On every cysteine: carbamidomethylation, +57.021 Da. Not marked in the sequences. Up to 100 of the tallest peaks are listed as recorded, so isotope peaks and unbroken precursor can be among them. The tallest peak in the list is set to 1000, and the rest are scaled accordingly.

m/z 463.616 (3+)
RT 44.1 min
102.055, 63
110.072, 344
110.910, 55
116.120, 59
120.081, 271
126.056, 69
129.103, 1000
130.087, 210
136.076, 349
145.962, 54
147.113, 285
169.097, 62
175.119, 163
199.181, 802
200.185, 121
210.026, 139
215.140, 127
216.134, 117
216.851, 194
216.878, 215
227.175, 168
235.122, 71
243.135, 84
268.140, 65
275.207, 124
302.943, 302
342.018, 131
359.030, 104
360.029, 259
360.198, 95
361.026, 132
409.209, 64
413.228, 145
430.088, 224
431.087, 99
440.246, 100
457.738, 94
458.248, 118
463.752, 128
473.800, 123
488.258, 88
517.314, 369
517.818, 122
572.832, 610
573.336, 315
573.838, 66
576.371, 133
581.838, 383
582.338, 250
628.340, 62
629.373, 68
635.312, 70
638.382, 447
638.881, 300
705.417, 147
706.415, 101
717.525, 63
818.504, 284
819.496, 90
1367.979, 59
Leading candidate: LLESKLESTLKK (confidence 99%)
Elemental formula: C62H113N15O20
Theoretical neutral mass: 1387.8286 Da
Matched intensity: 60%
Bonds covered: 9 of 11
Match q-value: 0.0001
Protein match: Girdin (CCDC88A, Q3V6T2)
Position in protein: 956-967
Organism: Homo sapiens
Order not shown by the fragments: S8-L10
Peak assignments: 147.11 = y1, 275.21 = y2, 576.37 = y5, 705.42 = y6, 818.50 = y7, 473.80 = y8++, 517.31 = y9++, 581.84 = y10++, 638.38 = y11++, 227.18 = b2, 129.10 = y1-H2O, 130.09 = y1-NH3, 572.83 = y10-H2O++, 629.37 = y11-H2O++, 199.18 = a2, 215.14 = int TL, 216.13 = int SK, 243.14 = int LE, 102.06 = Imm-E, 200.19 = a2 M+1, 517.82 = y9++ M+1, 573.34 = y10-H2O++ M+1, 573.84 = y10-H2O++ M+2, 582.34 = y10++ M+1, 638.88 = y11++ M+1, 706.42 = y6 M+1

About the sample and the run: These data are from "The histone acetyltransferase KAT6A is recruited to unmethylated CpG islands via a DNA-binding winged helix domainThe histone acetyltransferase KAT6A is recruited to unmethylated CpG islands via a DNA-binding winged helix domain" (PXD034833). Taxonomy: Homo sapiens. Recorded for this sample: strain: HEK293; material: cells; extract: FLAG immunoprecipitation. The sample was digested using trypsin. Instrument used: Q Exactive HF. Fragmentation used: HCD.